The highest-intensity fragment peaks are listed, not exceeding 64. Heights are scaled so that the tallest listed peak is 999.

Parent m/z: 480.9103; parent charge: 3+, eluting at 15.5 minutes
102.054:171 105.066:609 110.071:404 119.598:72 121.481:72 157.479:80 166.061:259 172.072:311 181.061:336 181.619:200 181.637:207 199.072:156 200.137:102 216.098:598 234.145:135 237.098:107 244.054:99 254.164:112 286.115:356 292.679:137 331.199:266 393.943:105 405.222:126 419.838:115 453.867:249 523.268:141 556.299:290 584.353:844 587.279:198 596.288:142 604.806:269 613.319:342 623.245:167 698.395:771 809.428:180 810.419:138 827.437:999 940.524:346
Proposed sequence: SQNGNIENPRPSK [high]
Mods: none
Explained intensity: 64%
Cleavages seen: 8 of 12
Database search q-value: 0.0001
Source protein: Allene oxide cyclase 2, chloroplastic (AOC2, Q9LS02)
Taxon: Arabidopsis thaliana
Peptide ends: one end was not made by the enzyme
Order not fixed by the main ion series: S1-Q2, G4-N5, P9-R10, S12-K13
Peak identities:
827.437 y7+
584.353 y5+
698.395 y6+
216.098 b2+
286.115 int(NGN)
940.524 y8+
613.319 y11++
172.072 int(NG)
556.299 y10++
604.806 y11-NH3++
331.199 y3+
809.428 y7-H2O+
102.054 imm(E)
199.072 b2-NH3+
810.419 y7-NH3+
292.679 y5++
234.145 y2+
405.222 y7-H2O++
254.164 int(PR)

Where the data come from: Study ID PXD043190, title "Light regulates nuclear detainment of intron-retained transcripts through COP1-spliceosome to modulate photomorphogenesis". The analysed material came from Arabidopsis thaliana. Experimental condition: genotype: DCS3 overexpression (HA tag); treatment: immunoprecipitation bait DCS3 (HA tag). Digestion enzyme: trypsin. Instrument and fragmentation method: Orbitrap Fusion, HCD.